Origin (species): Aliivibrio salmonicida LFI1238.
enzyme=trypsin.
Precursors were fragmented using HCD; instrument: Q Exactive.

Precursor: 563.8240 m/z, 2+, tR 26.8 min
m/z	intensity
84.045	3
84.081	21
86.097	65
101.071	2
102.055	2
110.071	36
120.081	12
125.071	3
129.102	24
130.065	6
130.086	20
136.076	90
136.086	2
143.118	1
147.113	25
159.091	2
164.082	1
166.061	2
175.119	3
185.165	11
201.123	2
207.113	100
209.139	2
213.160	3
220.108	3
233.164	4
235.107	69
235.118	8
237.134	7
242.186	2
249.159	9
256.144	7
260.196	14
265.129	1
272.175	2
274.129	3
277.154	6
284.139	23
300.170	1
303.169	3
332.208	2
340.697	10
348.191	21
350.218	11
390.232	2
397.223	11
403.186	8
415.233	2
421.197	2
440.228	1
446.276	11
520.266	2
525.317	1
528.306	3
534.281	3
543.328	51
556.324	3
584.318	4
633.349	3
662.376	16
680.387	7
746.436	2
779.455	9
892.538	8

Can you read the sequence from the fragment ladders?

The precursor has m/z 563.8240 and charge 2+, which gives a neutral mass of 1125.633 Da.

From a start of water plus a proton (19.018), the y ions read from the C-terminal end:
y1 147.113: +128.095 = K
y2 260.196: +113.083 = L/I
y3 446.276: +186.080 = W
y4 543.328: +97.052 = P
y5 680.387: +137.059 = H
y6 779.455: +99.068 = V
y7 892.538: +113.083 = L/I
The last y ion falls 234.10 short of MH+, which corresponds to maybe A + Y, or F + S, or H + P; order not shown

From a start of one proton (1.007), the b ions read from the N-terminal end:
b2 235.107: +234.100 = maybe A + Y, or F + S, or H + P; order not shown
b3 348.191: +113.084 = L/I
b5 584.318: +236.127 = maybe H + V; order not shown

Together the steps give [234.100 Da]LVHPWLK, with each open stretch written as its mass. Leu and Ile weigh the same, so both are written L.

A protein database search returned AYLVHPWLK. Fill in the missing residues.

AY accounts for the 234.100 gap (calc. 234.100).
Calculated mass 1125.634 Da; observed 1125.633 Da.

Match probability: 0.99
Ion assignments: K-NH3 immonium 84.081 | L/I immonium 86.097 | H immonium 110.071 | y1-H2O 129.102 | y1-NH3 130.086 | Y immonium 136.076 | y1 147.113 | W immonium 159.091 | internal-LV-CO 185.165 | a2 207.113 | internal-VH-CO 209.139 | internal-LV 213.160 | b2 235.107 | internal-HP 235.118 | internal-VH 237.134 | y2-H2O 242.186 | internal-YL-CO 249.159 | internal-PW-CO 256.144 | y2 260.196 | internal-WL-CO 272.175 | internal-YL 277.154 | internal-PW 284.139 | internal-WL 300.170 | y5++ 340.697 | b3 348.191 | internal-LVH 350.218 | y6++ 390.232 | internal-PWL 397.223 | internal-HPW 421.197 | y3 446.276 | internal-VHPW 520.266 | y4-H2O 525.317 | y8++ 528.306 | internal-HPWL 534.281 | y4 543.328 | a5 556.324 | b5 584.318 | y5 680.387 | y6 779.455 | y7 892.538